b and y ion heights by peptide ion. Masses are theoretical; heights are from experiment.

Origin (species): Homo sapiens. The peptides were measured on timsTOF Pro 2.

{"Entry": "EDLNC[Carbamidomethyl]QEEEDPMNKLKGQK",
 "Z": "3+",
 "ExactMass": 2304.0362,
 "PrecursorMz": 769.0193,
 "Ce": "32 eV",
 "mz_array": [472.204, 522.305, 573.372, 579.819, 632.234, 644.340, 773.383, 837.412, 917.427, 974.449, 1030.991, 1043.603],
 "intensity_array": [64, 12, 98, 96, 65, 88, 100, 77, 89, 68, 95, 56],
 "label": ["b4", "y9++", "y5", "y10++", "b5", "y11++", "y13++", "y14++", "y15++", "y16++", "y17++", "y9"]}

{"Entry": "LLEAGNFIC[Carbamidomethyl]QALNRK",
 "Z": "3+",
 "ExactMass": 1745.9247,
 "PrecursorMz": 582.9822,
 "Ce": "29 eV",
 "mz_array": [227.175, 356.218, 417.257, 501.779, 530.341, 601.378, 660.846, 696.364, 729.437, 745.388, 760.886, 817.428, 889.467, 1002.551, 1149.620, 1217.598, 1263.663],
 "intensity_array": [59, 64, 28, 58, 9, 12, 51, 45, 41, 35, 100, 35, 61, 33, 23, 23, 32],
 "label": ["b2", "b3", "y3", "y8++", "y4", "y5", "y11++", "y12++", "y6", "b7", "y13++", "y14++", "y7", "y8", "y9", "b11", "y10"]}

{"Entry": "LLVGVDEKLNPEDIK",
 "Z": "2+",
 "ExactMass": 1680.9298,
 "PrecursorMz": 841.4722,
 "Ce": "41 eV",
 "mz_array": [227.175, 260.197, 326.244, 383.265, 482.334, 597.361, 601.319, 715.362, 726.403, 828.446, 854.498, 956.541, 967.582, 1081.625, 1085.584, 1200.611, 1356.701, 1422.747, 1455.769],
 "intensity_array": [81, 84, 76, 7, 51, 50, 75, 100, 49, 52, 95, 40, 41, 66, 49, 49, 25, 20, 24],
 "label": ["b2", "y2", "b3", "b4", "b5", "b6", "y5", "y6", "b7", "y7", "b8", "y8", "b9", "b10", "y9", "y10", "y12", "b13", "y13"]}